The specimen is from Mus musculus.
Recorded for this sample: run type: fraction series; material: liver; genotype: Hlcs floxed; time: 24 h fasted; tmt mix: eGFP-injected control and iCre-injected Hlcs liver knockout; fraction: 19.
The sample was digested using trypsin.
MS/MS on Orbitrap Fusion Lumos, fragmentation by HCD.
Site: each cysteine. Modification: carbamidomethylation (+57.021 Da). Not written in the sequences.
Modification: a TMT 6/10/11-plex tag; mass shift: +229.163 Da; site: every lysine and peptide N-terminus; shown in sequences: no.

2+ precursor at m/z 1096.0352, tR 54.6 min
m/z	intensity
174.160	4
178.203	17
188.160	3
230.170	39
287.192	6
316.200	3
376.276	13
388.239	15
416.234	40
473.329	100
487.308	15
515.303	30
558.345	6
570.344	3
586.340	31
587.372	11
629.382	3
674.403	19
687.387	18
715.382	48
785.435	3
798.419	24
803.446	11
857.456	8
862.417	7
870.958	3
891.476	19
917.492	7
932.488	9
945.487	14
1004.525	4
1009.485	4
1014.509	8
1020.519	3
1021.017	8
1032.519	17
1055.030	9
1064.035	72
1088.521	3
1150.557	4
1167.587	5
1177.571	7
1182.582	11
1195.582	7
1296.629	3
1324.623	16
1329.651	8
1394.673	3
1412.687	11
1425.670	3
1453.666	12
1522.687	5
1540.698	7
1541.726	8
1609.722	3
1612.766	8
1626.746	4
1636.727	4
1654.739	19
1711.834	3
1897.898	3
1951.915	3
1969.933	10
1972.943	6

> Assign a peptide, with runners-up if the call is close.
GEVAEM[+15.9949]FSYEESNPK (confidence 99%)

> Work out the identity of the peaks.
mz,ion
376.276,y1
473.329,y2
587.372,y3
674.403,y4
803.446,y5
932.488,y6
1182.582,y8
1329.651,y9
287.192,b1
416.234,b2
515.303,b3
586.340,b4
715.382,b5
862.417,b6
1009.485,b7
570.344,y3-17
785.435,y5-18
1412.687,y10-64
1541.726,y11-64
1612.766,y12-64
1711.834,y13-64
798.419,b6-64
945.487,b7-64
1032.519,b8-64
1195.582,b9-64
1324.623,b10-64
1453.666,b11-64
1540.698,b12-64
1654.739,b13-64
388.239,a2
487.308,a3
558.345,a4
687.387,a5
1064.035,parent-64^2
230.170,intact tag

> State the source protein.
Signal peptide peptidase (Hm13, Q9D8V0), residues 338 to 352 (not unique: other genes encoding it, 1).

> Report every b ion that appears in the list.
b1, b2, b3, b4, b5, b6 and b7.

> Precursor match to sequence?
A theoretical m/z of 1096.0351 puts the error at +0.1 ppm.

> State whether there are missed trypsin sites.
No missed sites.